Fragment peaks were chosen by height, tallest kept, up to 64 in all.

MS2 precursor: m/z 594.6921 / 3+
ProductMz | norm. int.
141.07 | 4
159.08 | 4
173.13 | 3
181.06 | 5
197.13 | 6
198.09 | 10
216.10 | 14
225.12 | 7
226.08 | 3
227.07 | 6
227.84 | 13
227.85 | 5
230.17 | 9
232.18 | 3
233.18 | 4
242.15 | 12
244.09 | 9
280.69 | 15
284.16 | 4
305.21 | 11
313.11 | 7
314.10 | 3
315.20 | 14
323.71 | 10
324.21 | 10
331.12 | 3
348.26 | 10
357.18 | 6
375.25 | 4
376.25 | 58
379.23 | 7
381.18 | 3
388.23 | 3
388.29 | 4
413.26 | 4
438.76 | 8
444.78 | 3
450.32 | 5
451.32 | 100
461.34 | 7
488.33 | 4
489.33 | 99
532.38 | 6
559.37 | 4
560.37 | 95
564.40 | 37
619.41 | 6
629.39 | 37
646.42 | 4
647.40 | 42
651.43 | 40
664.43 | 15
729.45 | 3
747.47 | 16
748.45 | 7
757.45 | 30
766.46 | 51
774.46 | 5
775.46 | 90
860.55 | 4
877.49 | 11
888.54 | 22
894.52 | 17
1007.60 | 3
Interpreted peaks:
y1 +K[TMTpro]: 451.32
y2 +L: 564.40
y3 +S: 651.43
y4 +D: 766.46
y5 +Q: 894.52
y6 +L: 1007.60
b1 +[TMTpro]-A: 376.25
b2 +L: 489.33
b3 +A: 560.37
b4 +S: 647.40
b5 +Q: 775.46
b6 +L: 888.54
y4-H2O: 748.45
y5-NH3: 877.49
y5-H2O++: 438.76
b4-H2O: 629.39
b5-H2O: 757.45
a1: 348.26
a2: 461.34
a3: 532.38
a4: 619.41
a5: 747.47
a6: 860.55
int AS-H2O: 141.07
int AS: 159.08
int SQ-H2O: 198.09
int SQ: 216.10
int QL: 242.15
int QD: 244.09
int QDS-H2O: 313.11
int QDS: 331.12
int LQD: 357.18
intact tag: 305.21
Best hit: [TMTpro]-ALASQLQDSLK[TMTpro]
ID confidence: 0.99
Competing matches: -
PTMs: a TMTpro tag on the N-terminus and a TMTpro tag on K11
Precursor error: +0.0 ppm
Intensity explained: 82%
Organism: Homo sapiens
Order not fixed by the main ion series: none

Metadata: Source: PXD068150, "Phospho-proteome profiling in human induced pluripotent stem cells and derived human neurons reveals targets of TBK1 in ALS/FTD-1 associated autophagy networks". The sample analysed here came from Homo sapiens. The sample: method: TMTpro 18-plex, Orbitrap HCD MS2. Protein digestion was performed with trypsin. Peptides were fragmented with HCD.